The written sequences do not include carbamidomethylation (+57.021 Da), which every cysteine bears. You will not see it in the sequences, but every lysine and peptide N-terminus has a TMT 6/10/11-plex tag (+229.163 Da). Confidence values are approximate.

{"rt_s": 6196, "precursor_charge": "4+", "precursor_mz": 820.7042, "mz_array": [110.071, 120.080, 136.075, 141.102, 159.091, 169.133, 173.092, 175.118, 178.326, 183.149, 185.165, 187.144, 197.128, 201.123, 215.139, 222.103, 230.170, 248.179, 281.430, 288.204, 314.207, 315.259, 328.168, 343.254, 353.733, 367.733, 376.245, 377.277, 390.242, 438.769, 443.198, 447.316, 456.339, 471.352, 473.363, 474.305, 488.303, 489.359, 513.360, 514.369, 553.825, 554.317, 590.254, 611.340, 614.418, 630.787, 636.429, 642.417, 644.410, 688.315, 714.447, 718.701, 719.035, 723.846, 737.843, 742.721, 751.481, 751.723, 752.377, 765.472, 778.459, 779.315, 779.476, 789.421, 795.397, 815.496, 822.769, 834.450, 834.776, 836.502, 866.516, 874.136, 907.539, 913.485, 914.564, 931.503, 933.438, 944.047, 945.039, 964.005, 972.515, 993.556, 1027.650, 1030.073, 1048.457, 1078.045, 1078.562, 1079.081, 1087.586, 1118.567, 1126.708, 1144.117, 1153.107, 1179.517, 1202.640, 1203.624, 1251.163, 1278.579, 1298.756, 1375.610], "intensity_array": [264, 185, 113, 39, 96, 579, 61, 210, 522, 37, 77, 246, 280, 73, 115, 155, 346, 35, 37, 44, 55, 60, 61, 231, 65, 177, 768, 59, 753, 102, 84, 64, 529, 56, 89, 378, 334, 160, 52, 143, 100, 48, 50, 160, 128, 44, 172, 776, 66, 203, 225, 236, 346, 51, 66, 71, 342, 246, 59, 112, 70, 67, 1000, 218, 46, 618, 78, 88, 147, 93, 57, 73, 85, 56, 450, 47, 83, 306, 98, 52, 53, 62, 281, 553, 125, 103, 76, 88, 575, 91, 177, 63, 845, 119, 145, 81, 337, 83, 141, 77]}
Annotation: 175.118 -> y1 +R | 288.204 -> y2 +L | 514.369 -> y4 +LI | 714.447 -> y6 +AE | 815.496 -> y7 +T | 914.564 -> y8 +V | 1027.650 -> y9 +L | 1126.708 -> y10 +V | 1298.756 -> y12 +GD | 944.047 -> y15^2 +KAC | 1030.073 -> y17^2 +GD | 1087.586 -> y18^2 +N(deam) | 1153.107 -> y19^2 +M | 1202.640 -> y20^2 +V | 1251.163 -> y21^2 +P | 834.450 -> y21^3 | 343.254 -> b1 +L | 456.339 -> b2 +L | 642.417 -> b3 +W | 779.476 -> b4 +H | 390.242 -> b4^2 | 438.769 -> b5^2 +P | 488.303 -> b6^2 +V | 553.825 -> b7^2 +M | 611.340 -> b8^2 +N(deam) | 718.701 -> b15^3 | 751.723 -> b16^3 +V | 789.421 -> b17^3 +L | 1079.081 -> y18-17^2 | 1144.117 -> y19-18^2 | 1118.567 -> b16-17^2 | 315.259 -> a1 | 614.418 -> a3 | 751.481 -> a4 | 169.133 -> internal PV-28 | 173.092 -> internal TA | 197.128 -> internal PV | 201.123 -> internal VT | 314.207 -> internal LVT | 328.168 -> internal PVM | 443.198 -> internal PVMN(deam) | 110.071 -> imm H | 159.091 -> imm W | 230.170 -> cleaved tag | 719.035 -> b15^3 M+1
Putative peptide: LLWHPVMN(deam)GDKACGDVLVTAELILR - 99%
Formula: C142[13C]8H245N35[15N]2O40S2 | Matched intensity: 67% | From protein: Myoferlin (MYOF, Q9NZM1) | Protein positions: 1248-1272 | Observed mass: 3278.788 Da | Residues whose order the peaks leave open: G9-D10, K11-C13, G14-D15, A20-E21

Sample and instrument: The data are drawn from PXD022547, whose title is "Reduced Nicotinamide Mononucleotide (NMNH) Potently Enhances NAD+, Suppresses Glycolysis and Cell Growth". The specimen is from Homo sapiens. Sample details: material: cultured cells. The protease here was trypsin. The mass spectrometer used was Orbitrap Fusion Lumos, with HCD as the fragmentation method.